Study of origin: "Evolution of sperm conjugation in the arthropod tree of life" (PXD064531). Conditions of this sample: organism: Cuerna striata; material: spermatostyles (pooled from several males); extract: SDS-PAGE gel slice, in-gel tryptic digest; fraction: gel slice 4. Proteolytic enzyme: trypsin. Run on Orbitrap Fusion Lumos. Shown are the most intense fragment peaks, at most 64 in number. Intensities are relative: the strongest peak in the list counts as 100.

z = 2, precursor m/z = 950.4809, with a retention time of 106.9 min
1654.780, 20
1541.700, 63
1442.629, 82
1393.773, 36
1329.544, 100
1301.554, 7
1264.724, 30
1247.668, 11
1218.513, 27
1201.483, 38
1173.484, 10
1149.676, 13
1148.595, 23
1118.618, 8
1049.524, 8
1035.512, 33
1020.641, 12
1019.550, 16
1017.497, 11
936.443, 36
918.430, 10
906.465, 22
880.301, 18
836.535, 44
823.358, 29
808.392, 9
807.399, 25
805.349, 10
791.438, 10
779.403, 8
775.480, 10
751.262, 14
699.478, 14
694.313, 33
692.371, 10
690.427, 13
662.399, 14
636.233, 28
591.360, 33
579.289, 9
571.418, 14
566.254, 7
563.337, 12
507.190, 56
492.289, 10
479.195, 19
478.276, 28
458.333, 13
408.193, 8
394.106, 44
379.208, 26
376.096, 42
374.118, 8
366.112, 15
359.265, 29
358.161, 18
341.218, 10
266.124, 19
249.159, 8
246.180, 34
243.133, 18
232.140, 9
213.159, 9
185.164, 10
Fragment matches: 185.16 -> internal LV-CO, 213.16 -> internal LV, 243.13 -> internal LE, 246.18 -> y2, 266.12 -> internal HQ, 341.22 -> internal QLV, 358.16 -> internal LED, 359.27 -> y3, 366.11 -> a3, 374.12 -> internal EDE, 376.10 -> b3-H2O, 379.21 -> internal LHQ, 394.11 -> b3, 458.33 -> y4, 478.28 -> internal HQLV, 479.20 -> a4, 492.29 -> internal LHQL, 507.19 -> b4, 571.42 -> y5, 636.23 -> b5, 699.48 -> y6, 751.26 -> b6, 836.54 -> y7, 880.30 -> b7, 1173.48 -> a10, 1201.48 -> b10, 1264.72 -> y11, 1301.55 -> a11, 1329.54 -> b11, 1393.77 -> y12, 1442.63 -> b12, 1541.70 -> b13, 1654.78 -> b14
Possible peptides: {"C(+39.99)SYLEDEALHQLVLVK": "70%", "something else": "30%"}